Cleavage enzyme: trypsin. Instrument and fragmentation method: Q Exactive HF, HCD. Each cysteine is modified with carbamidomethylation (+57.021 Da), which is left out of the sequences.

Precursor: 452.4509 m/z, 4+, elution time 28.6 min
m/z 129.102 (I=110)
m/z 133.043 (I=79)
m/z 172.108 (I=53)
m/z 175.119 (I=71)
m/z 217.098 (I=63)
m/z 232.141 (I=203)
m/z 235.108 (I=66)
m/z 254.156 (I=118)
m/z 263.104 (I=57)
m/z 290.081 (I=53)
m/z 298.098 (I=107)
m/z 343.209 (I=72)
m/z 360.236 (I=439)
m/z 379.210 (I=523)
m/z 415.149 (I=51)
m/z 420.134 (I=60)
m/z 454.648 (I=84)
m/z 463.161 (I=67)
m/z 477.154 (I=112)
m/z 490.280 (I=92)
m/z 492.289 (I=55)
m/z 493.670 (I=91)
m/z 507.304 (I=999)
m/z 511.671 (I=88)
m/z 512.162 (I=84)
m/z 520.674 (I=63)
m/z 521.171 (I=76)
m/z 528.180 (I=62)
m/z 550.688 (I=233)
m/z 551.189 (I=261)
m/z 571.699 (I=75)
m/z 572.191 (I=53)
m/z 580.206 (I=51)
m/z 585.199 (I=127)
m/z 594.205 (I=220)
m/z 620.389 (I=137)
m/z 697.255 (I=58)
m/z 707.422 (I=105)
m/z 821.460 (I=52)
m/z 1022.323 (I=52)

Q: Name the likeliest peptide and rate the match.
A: FDCHHCENSLFGRK (99%)

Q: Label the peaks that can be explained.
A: y(1)-H2O = 129.102, imm C(cam) = 133.043, y(3)-NH3++ = 172.108, a(2) = 235.108, y(4)++ = 254.156, b(2) = 263.104, internal-CE = 290.081, internal-CH = 298.098, y(3)-NH3 = 343.209, y(3) = 360.236, y(4)-NH3 = 490.280, b(7)++ = 493.670, y(4) = 507.304, b(8)++ = 550.688, b(8)++ iso1 = 551.189, b(9)-H2O++ = 585.199, b(9)++ = 594.205, y(5) = 620.389, b(5) = 697.255, y(6) = 707.422, y(7) = 821.460

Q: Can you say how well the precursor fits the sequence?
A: Calculated m/z: 452.4504; error: +1.0 ppm.